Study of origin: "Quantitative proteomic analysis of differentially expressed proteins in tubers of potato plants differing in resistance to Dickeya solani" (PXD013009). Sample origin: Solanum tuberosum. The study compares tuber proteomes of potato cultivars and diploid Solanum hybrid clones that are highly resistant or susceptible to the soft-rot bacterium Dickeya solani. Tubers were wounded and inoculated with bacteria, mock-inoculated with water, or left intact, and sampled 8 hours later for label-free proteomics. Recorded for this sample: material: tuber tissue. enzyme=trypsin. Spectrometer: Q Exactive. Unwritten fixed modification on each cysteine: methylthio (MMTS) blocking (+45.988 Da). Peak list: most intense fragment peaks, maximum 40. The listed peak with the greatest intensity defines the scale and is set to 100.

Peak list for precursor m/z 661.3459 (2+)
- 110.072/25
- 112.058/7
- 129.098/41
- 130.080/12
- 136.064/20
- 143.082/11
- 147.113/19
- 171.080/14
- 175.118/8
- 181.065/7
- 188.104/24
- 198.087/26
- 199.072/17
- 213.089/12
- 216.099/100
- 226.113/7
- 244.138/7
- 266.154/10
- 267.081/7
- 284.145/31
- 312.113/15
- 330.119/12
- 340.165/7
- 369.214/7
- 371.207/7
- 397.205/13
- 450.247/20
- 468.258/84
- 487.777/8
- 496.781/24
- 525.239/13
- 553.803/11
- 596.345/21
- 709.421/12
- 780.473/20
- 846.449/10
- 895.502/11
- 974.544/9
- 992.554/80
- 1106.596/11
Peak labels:
  147.11 y1 +K
  371.21 y3 +SH
  468.26 y4 +P
  780.47 y7 +ALK
  895.50 y8 +D
  992.55 y9 +P
  496.78 y9++
  1106.60 y10 +N
  553.80 y10++
  216.10 b2 +NT
  450.25 y4-H2O
  974.54 y9-H2O
  487.78 y9-H2O++
  198.09 b2-H2O
  199.07 b2-NH3
  188.10 a2
  213.09 internal-PD
  110.07 imm H
Best hit: NTNPDALKPSHK
Confidence: almost certain
PTMs: none
Elemental formula: C56H92N18O19
Calculated monoisotopic mass: 1320.6786 Da
Intensity explained: 63%
Backbone bonds with an ion: 7 of 11
Neutral mass: 1320.677 Da
Residues whose order the peaks leave open: N1-T2, A6-K8, S10-H11